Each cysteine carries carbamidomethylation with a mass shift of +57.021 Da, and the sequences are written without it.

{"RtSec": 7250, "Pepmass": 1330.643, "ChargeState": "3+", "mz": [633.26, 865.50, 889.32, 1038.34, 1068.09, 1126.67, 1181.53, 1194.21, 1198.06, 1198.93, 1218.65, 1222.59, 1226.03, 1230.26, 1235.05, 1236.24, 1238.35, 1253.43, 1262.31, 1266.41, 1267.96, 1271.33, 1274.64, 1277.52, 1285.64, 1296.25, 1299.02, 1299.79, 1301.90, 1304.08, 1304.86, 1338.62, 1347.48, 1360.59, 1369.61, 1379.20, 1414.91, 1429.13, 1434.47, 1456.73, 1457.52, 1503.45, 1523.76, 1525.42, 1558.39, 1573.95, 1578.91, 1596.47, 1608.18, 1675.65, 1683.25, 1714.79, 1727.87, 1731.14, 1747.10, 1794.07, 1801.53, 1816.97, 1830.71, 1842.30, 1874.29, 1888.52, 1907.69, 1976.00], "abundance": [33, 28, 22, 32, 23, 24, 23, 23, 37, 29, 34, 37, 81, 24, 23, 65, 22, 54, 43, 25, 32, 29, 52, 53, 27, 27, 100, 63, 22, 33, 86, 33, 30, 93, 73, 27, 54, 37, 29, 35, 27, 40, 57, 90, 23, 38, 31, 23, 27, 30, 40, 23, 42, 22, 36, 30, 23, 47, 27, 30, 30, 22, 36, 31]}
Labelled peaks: 633.26 [y5] | 1038.34 [y8] | 1456.73 [y12] | 1360.59 [y26 2+] | 1578.91 [y30 2+] | 1675.65 [b15] | 1907.69 [b17] | 1267.96 [b25 2+] | 1338.62 [b27 2+] | 1727.87 [b33 2+] | 1801.53 [b34 2+]
Likeliest peptide: VFIIETMGGYCGYLATMAGLAAGADAAYIFEEPFTIR [60%]

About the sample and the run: Digestion protease: trypsin. Fragmentation technique: CID. The fragment scans are low resolution (about ±0.5 m/z).